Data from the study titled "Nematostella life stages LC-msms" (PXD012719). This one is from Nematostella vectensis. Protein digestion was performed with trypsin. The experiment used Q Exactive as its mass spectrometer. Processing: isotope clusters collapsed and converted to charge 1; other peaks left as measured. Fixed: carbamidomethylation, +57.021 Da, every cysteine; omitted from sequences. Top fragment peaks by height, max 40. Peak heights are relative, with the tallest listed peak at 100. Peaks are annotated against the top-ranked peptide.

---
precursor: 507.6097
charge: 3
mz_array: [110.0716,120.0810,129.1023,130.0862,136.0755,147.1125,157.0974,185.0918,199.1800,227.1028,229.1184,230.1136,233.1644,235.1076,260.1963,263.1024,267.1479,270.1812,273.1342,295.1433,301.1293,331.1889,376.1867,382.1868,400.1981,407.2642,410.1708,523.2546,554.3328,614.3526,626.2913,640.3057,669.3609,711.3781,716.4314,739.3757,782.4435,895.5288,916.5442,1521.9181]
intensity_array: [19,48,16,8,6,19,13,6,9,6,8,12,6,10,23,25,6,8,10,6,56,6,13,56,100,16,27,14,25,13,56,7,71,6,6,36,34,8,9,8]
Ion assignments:
147.1125: y1 +K
260.1963: y2 +I
407.2642: y3 +F
554.3328: y4 +F
669.3609: y5 +D
782.4435: y6 +I
895.5288: y7 +L
301.1293: b2 +HY
400.1981: b3 +V
626.2913: b5 +PE
739.3757: b6 +L
129.1023: y1-H2O
130.0862: y1-NH3
382.1868: b3-H2O
273.1342: a2
711.3781: a6
227.1028: internal-PE
229.1184: internal-ID
235.1076: internal-DF-CO
263.1024: internal-DF
267.1479: internal-FF-CO
295.1433: internal-FF
376.1867: internal-IDF
410.1708: internal-DFF
523.2546: internal-IDFF
110.0716: Imm-H
120.0810: Imm-F
136.0755: Imm-Y
Proposed sequence: HYVPELIDFFIK, 99%
Mods: none | Molecular formula: C76H109N15O18 | Monoisotopic mass: 1519.8075 Da | Precursor error: -0.2 ppm | Matched intensity: 88% | Bond coverage: 9 of 11 | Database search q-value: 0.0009 | Cleavage: one end was not made by the enzyme